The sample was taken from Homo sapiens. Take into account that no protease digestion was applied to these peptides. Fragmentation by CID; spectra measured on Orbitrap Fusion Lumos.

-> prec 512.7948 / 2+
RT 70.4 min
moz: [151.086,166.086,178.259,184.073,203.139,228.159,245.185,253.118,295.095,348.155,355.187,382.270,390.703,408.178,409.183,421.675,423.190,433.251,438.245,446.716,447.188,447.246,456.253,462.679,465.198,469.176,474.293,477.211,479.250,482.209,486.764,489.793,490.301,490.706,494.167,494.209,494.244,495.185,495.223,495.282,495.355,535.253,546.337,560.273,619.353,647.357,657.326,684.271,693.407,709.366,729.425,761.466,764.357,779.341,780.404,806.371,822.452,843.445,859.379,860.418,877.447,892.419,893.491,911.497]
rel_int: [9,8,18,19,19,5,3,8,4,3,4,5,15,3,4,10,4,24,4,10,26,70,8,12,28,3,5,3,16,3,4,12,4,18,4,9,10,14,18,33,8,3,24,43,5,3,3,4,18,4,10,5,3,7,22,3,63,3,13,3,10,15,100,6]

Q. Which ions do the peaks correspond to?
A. {"203.139": "y2", "479.250": "y4", "911.497": "y8", "456.253": "y8++", "546.337": "b5", "693.407": "b6", "822.452": "b7", "893.491": "b8", "447.246": "b8++", "438.245": "b8-H2O++", "348.155": "int FEA", "709.366": "int PVHVFE"}

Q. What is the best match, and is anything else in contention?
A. LPVHVFEAL
Assignment confidence: high
Close rivals: none in contention